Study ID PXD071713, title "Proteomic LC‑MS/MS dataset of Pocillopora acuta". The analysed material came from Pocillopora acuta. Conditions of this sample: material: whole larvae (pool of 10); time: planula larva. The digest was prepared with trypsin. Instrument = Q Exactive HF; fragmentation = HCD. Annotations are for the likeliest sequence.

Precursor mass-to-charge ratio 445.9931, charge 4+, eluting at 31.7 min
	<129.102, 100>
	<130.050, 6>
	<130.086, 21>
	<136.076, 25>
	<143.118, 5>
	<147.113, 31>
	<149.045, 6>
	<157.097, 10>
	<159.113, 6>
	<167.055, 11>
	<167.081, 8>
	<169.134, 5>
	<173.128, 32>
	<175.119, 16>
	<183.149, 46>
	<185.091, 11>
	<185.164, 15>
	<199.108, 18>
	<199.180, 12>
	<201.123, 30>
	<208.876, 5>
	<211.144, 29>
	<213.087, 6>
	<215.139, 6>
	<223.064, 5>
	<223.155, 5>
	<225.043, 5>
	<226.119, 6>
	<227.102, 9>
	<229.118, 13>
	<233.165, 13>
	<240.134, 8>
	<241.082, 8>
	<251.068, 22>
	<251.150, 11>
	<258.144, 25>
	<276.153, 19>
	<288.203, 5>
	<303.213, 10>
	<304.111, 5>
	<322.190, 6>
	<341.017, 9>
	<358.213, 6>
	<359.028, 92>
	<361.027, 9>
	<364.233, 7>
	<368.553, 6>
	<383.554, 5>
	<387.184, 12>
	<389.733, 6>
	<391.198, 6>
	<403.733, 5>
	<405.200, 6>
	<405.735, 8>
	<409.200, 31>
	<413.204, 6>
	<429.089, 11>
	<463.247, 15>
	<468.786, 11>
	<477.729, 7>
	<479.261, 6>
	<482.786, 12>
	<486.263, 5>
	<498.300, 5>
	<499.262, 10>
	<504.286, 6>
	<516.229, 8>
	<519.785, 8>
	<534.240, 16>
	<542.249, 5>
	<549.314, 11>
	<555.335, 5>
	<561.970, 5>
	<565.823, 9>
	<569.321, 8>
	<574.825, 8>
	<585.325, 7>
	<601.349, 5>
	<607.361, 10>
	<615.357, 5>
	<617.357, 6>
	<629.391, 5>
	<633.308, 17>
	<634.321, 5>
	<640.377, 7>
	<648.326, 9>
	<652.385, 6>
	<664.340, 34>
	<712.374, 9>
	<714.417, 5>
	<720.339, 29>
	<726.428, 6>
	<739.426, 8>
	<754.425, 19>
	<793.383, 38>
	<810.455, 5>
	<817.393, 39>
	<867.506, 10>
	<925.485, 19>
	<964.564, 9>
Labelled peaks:
- y1-H2O, 129.102
- a2, 183.149
- y7, 817.393
- y1, 147.113
- y7++, 409.200
- b2, 211.144
- y6, 720.339
- y2-H2O, 258.144
- y1-NH3, 130.086
- y2, 276.153
- y5, 633.308
- y4, 534.240
- b8++, 482.786
- y3-H2O, 387.184
- b10-H2O++, 565.823
- y12++, 712.374
- b8, 964.564
- y11++, 648.326
- b10++, 574.825
- y4-H2O, 516.229
- int. LLH, 364.233
- y8++, 477.729
- b3, 358.213
- int. FKD, 391.198
- int. DLLH, 479.261
- b8+++, 322.190
- y3, 405.200
- int. PSVE, 413.204
- b11-H2O++, 615.357
- int. PSVEE, 542.249
- b10+++, 383.554
- b6, 714.417
- y14+++, 561.970
Best hit: PLFKDLLHPSVEEEK 0.99
Formula: C82H129N19O25
Calculated monoisotopic mass: 1779.9407 Da
Error: +1.5 ppm
From protein: 40S ribosomal protein S27 (pdam_00016756, A0A3M6TBX6)
Residues: 2-16
Neutral mass: 1779.943 Da